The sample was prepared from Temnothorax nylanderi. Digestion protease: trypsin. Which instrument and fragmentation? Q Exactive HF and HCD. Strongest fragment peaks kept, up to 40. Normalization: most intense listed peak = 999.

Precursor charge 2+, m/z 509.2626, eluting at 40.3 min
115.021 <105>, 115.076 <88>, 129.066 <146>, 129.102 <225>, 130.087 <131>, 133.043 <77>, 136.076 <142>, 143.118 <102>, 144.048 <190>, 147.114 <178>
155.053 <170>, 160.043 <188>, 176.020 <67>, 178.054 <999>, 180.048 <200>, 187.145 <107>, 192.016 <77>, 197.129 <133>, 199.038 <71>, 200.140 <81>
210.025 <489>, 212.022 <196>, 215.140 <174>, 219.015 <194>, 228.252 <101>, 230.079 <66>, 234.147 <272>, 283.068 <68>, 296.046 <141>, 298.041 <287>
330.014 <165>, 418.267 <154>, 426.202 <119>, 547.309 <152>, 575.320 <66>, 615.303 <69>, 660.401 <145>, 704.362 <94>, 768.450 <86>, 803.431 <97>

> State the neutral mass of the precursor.
The expression (m/z − 1.00728) × 2 evaluates to 1016.511 Da.

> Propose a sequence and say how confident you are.
AGNDLEAISK - 90%

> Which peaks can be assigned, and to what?
b2 129.066 | y1-H2O 129.102 | y1-NH3 130.087 | y1 147.114 | y2 234.147 | y4 418.267 | y5 547.309 | y6 660.401